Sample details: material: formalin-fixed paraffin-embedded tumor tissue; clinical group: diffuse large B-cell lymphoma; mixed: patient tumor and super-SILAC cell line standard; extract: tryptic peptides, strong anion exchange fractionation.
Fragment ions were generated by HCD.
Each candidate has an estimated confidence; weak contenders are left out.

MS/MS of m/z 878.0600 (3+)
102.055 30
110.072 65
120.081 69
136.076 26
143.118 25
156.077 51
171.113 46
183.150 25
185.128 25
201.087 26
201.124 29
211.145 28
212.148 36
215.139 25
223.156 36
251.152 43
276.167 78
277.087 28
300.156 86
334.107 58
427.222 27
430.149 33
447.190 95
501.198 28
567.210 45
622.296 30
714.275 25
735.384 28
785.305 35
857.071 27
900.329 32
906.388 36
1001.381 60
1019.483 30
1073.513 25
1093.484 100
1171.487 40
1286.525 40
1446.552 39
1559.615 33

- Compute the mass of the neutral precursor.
  By the relation M = (m/z − 1.00728) × 3, M is 2631.158 Da.

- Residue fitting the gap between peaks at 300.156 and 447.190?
  A gap of 147.034 fits methionine (M) with oxidation, residue mass 147.035.

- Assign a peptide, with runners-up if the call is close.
  IGEM[+15.9949]PLTDSILC[+57.0215]DGLTDAFHNC[+57.0215]H
Estimated probability: 0.99

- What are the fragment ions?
  102.055 [Imm-E]; 110.072 [Imm-H]; 120.081 [Imm-F]; 143.118 [a(2)+]; 156.077 [y(1)+]; 171.113 [b(2)+]; 183.150 [internal PL-CO]; 201.124 [internal SI]; 211.145 [internal PL]; 215.139 [internal LT]; 277.087 [internal EM[+15.9949]]; 300.156 [b(3)+]; 334.107 [internal GEM[+15.9949]]; 427.222 [internal PLTD]; 430.149 [y(3)+]; 447.190 [b(4)+]; 501.198 [y(8)++]; 567.210 [y(4)+]; 714.275 [y(5)+]; 785.305 [y(6)+]; 900.329 [y(7)+]; 1001.381 [y(8)+]; 1073.513 [b(10)+]; 1093.484 [y(19)++]; 1171.487 [y(10)+]; 1286.525 [y(11)+]; 1446.552 [y(12)+]; 1559.615 [y(13)+]

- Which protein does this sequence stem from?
  Acetyl-CoA acetyltransferase, cytosolic (ACAT2, Q9BWD1), residues 137 to 159.

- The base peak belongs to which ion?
  m/z 1093.484 is assigned as y(19)++, that is, the last 19 residues (PLTDSILCDGLTDAFHNCH), charge 2+.

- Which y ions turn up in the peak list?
  y1, y3, y4, y5, y6, y7, y8, y10, y11, y12, y13 and y19.

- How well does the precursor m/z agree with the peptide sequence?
  Computed m/z 878.0541, giving +6.8 ppm error.